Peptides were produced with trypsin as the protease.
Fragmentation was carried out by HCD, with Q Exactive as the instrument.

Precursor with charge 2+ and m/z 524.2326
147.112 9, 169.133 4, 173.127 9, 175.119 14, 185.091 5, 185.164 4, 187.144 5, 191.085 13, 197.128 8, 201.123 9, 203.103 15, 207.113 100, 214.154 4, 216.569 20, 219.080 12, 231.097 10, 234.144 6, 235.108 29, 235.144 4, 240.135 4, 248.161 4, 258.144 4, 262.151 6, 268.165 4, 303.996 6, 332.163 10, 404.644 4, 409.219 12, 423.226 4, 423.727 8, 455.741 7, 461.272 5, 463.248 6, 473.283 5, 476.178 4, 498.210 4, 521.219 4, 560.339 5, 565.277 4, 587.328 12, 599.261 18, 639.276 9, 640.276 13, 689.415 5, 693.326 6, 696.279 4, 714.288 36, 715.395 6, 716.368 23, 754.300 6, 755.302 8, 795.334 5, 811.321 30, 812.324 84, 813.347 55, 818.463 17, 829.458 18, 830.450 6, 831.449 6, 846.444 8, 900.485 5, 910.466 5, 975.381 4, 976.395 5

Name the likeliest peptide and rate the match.
  AYVDTYC(cam)R	firm

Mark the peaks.
| m/z | ion |
|---|---|
| 207.113 | a2 |
| 813.347 | y6 |
| 714.288 | y5 |
| 235.108 | b2 |
| 599.261 | y4 |
| 175.119 | y1 |
| 795.334 | y6-H2O |
| 696.279 | y5-H2O |
| 498.210 | y3 |
Probably co-isolated: M(ox)ALENGGLAR, charge 2, m/z 524.27; its peaks: b2 219.080, b3 332.163, y5 473.283, y6 587.328, y7 716.368, y8 829.458, y9 900.485